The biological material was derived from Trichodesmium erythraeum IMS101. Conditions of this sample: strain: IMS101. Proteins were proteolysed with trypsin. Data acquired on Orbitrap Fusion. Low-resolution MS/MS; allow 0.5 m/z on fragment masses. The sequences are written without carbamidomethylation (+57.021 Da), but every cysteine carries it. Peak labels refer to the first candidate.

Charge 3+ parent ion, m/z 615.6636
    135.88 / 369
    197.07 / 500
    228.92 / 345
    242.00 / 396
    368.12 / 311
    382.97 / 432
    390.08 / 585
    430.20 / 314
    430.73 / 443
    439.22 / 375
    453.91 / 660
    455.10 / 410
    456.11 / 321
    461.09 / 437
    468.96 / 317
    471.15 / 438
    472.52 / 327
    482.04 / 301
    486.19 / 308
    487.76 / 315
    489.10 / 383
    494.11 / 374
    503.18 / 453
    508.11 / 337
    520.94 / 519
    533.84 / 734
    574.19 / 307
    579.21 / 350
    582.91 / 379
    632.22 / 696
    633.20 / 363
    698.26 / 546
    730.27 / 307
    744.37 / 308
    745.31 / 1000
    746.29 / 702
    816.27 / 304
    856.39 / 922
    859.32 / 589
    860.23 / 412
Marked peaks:
- y(3), 390.08
- y(4), 503.18
- y(5), 632.22
- y(6), 745.31
- b(4), 489.10
- b(6), 730.27
- b(7), 859.32
- b(7)(2+), 430.20
- b(4)-H2O, 471.15
- imm Y, 135.88
- y(5)+i, 633.20
- b(7)+i, 860.23
Match: YPDLLQEIQLELSQR
Conf.: 0.99
PTMs: none; Chemical formula: C82H133N21O27; Monoisotopic mass: 1843.9680 Da; Precursor error: +0.5 ppm; Intensity explained: 33%; Backbone bonds with an ion: 7 of 14; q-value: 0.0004; From protein: Sigma-70 family RNA polymerase sigma factor (Tery_4961, Q10V49); Protein's organism: Trichodesmium erythraeum; Observed mass: 1843.969 Da; Residues whose order the peaks leave open: Y1-L4, L5-Q6, I8-Q9, S13-R15